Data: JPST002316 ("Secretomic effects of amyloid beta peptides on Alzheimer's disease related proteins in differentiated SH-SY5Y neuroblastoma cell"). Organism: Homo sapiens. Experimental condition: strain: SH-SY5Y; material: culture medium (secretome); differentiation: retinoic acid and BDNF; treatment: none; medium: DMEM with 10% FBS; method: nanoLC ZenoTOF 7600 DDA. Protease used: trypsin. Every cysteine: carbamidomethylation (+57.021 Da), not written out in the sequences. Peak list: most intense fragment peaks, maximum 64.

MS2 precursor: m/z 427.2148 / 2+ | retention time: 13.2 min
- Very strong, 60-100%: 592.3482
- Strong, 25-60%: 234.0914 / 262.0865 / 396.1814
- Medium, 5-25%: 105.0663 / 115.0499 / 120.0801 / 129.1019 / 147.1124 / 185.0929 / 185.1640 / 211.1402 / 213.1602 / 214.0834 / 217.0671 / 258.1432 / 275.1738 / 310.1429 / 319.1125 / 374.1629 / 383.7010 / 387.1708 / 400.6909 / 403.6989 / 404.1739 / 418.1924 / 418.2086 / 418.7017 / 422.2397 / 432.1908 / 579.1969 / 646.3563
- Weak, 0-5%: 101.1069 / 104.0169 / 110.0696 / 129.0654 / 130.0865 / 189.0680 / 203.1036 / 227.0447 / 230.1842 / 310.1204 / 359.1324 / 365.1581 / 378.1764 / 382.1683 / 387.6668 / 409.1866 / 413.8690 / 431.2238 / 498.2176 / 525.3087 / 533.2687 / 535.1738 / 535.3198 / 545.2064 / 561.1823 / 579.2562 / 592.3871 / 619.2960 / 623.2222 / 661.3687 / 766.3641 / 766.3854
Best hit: NM(ox)GLFQK
Assignment confidence: 98%
Modified residues: oxidation on M2 | Molecular formula: C37H60N10O11S | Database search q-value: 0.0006 | Precursor neutral mass: 852.415 Da
Peak labels:
| m/z | ion |
|---|---|
| 592.35 | y5 |
| 234.09 | a2 |
| 262.09 | b2 |
| 422.24 | y3 |
| 147.11 | y1 |
| 120.08 | imm. F |
| 129.10 | y1-H2O |
| 275.17 | y2 |
| 418.21 | prec-H2O(2+) |
| 418.70 | prec-NH3(2+) |
| 319.11 | b3 |
| 258.14 | y2-NH3 |
| 432.19 | b4 |
| 130.09 | y1-NH3 |
| 579.26 | b5 |
| 535.32 | y4 |
| 101.11 | imm. K |